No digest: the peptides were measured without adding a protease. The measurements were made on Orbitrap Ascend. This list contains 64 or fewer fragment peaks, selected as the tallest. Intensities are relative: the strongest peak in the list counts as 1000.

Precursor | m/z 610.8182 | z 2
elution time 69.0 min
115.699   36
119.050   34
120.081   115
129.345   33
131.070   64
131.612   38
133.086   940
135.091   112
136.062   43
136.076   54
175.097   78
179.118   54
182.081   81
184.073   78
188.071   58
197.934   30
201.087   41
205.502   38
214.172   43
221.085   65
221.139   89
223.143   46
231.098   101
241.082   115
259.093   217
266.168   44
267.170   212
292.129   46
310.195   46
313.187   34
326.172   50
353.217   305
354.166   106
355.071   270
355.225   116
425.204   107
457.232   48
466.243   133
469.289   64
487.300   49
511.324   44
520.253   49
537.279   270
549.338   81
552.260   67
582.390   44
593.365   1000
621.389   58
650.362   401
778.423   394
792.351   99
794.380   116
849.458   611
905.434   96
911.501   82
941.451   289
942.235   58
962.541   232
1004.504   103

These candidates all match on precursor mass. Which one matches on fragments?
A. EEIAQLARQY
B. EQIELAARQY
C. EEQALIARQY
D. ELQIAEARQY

A: EEIAQLARQY. Totals of matched b and y ions: 9 for A, 4 for B, 7 for C and 4 for D.

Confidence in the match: 99%
Annotation:
m/z 182.081: y1
m/z 466.243: y3
m/z 537.279: y4
m/z 650.362: y5
m/z 778.423: y6
m/z 849.458: y7
m/z 962.541: y8
m/z 259.093: b2
m/z 911.501: b8
m/z 292.129: y2-H2O
m/z 520.253: y4-NH3
m/z 241.082: b2-H2O
m/z 354.166: b3-H2O
m/z 425.204: b4-H2O
m/z 231.098: a2
m/z 313.187: internal IAQ
m/z 469.289: internal QLAR
m/z 136.076: immonium Y